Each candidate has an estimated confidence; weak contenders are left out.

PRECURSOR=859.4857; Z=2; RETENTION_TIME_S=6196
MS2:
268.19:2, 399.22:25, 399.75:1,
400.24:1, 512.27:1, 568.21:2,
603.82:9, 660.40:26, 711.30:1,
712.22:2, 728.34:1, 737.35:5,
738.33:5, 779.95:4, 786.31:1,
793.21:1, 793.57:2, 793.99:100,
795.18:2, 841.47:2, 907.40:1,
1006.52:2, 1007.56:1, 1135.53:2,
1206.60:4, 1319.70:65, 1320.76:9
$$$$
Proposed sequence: (tmtpro)-GADYPVVEALPGIL
Confidence: very likely
Calculated monoisotopic mass: 1716.9623 Da; Precursor mass error: -3.2 ppm; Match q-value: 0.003; Source protein: Phytase-like domain-containing protein (KY5_0552, A0A291Q1F8); Protein's organism: Streptomyces formicae; Neutral mass: 1716.957 Da
Annotation:
- 399.22: y4
- 512.27: y5
- 711.30: b4
- 712.22: y7
- 907.40: b6
- 1006.52: b7
- 1135.53: b8
- 1206.60: b9
- 1319.70: b10
- 1320.76: b10 isotope

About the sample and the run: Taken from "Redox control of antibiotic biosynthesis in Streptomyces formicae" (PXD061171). Derived from Streptomyces formicae. Sample conditions: material: whole-cell biomass; medium: SFM agar; time: 5 days growth. Enzyme: trypsin. Fragmentation by CID; spectra measured on Orbitrap Eclipse. Fragment masses are of low resolution, good to about 0.5 m/z.